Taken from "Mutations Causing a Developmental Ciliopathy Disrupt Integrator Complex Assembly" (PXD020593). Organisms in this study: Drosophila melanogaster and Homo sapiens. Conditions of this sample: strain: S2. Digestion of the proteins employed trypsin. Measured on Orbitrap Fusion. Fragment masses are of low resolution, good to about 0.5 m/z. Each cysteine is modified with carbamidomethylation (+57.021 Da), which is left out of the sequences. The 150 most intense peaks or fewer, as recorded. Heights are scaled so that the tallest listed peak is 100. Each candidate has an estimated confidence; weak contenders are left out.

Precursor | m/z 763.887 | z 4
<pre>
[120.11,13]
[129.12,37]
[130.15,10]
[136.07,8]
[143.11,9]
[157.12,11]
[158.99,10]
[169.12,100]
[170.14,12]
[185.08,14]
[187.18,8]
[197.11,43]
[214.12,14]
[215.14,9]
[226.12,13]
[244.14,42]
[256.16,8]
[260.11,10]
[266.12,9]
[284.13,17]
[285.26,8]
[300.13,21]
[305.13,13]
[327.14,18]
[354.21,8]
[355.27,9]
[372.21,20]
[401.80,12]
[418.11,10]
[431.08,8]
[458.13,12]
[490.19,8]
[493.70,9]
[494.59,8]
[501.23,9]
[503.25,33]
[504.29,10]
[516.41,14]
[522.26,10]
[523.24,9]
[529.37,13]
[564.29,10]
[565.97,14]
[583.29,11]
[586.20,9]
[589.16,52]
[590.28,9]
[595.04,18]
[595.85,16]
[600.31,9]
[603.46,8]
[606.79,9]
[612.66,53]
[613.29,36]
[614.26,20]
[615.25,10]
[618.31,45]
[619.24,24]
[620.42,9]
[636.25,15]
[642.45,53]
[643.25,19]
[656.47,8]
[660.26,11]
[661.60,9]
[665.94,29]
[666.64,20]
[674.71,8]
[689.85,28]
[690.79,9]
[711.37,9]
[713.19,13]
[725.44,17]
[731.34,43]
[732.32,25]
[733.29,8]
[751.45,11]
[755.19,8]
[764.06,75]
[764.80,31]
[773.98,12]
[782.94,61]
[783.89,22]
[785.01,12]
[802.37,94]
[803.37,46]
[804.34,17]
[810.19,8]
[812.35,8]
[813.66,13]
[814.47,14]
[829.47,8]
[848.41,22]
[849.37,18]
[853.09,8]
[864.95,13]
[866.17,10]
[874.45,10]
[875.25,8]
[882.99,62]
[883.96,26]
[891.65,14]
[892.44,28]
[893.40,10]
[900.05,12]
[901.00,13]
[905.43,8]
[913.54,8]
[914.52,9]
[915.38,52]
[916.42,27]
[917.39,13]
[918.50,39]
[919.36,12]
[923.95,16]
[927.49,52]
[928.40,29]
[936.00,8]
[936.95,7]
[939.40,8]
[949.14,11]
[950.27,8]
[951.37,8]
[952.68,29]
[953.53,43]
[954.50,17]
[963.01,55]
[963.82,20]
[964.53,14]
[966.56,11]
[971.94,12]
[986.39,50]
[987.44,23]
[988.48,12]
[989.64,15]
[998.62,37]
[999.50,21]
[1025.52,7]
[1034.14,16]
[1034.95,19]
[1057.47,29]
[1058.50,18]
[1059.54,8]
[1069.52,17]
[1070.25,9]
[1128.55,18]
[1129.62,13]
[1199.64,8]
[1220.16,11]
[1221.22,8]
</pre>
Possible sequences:
* PVSGCLPTATHSLQDMSAAAAAIALDMKPK, probability 99%
PTMs: only the fixed ones
Calculated mass: 3051.5191 Da
Termini: one end was not made by the enzyme
Order not fixed by the main ion series: P1-V2, G4-C5, A9-T10, S12-Q14, S17-A18, P29-K30
Ion assignments: y_1-H2O (129.12) | a_2 (169.12) | b_2 (197.11) | y_2-H2O (226.12) | y_2 (244.14) | a_3 (256.16) | b_3-H2O (266.12) | b_3 (284.13) | y_3-H2O (354.21) | y_3 (372.21) | b_5 (501.23) | y_4 (503.25) | y_4 13C (504.29) | y_5 (618.31) | y_5 13C (619.24) | b_7 (711.37) | b_14²⁺ (725.44) | y_6 (731.34) | y_6 13C (732.32) | b_15²⁺ (782.94) | y_7 (802.37) | y_7 13C (803.37) | b_8 (812.35) | b_16²⁺ (848.41) | b_17-H2O²⁺ (882.99) | y_8 (915.38) | y_8 13C (916.42) | b_18-H2O²⁺ (918.50) | b_18²⁺ (927.49) | b_19²⁺ (963.01) | y_19²⁺ (966.56) | y_9 (986.39) | y_9 13C (987.44) | b_20²⁺ (998.62) | b_21²⁺ (1034.14) | y_20²⁺ (1034.95) | y_10 (1057.47) | y_10 13C (1058.50) | b_22²⁺ (1069.52) | y_11 (1128.55) | y_11 13C (1129.62) | y_12 (1199.64) | y_24²⁺ (1220.16)